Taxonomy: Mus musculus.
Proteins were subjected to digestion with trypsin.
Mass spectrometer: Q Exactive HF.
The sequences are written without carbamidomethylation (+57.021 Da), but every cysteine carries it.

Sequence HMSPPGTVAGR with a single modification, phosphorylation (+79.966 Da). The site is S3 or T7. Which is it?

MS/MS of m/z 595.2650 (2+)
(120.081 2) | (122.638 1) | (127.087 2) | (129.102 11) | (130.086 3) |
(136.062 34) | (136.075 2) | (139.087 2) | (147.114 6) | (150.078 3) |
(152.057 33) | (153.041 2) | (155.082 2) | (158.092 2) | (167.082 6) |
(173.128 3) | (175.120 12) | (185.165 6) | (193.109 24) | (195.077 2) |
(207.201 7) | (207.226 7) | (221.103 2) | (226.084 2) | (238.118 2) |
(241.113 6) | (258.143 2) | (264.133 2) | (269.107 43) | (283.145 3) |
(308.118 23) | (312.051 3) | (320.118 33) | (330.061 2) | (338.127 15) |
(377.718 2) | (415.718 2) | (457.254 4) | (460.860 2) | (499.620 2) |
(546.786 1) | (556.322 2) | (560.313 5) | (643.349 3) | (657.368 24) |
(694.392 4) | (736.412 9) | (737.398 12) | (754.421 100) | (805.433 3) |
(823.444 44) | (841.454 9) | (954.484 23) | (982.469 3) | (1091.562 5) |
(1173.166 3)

A modification at S3 accounts for y6 at 560.313, y7 at 657.368 and y8 at 754.421, whereas one at T7 does not. HMS[+79.9663]PPGTVAGR, modified at S3.

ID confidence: firm
Assignments: 127.087 = int. PG-CO, 155.082 = int. PG, 158.092 = y1-NH3, 175.120 = y1, 241.113 = a2, 258.143 = int. GTV, 269.107 = b2, 338.127 = b3-H3PO4, 377.718 = y8 2+, 560.313 = y6, 657.368 = y7, 736.412 = y8-H2O, 737.398 = y8-NH3, 754.421 = y8, 823.444 = y9-H3PO4, 954.484 = y10-H3PO4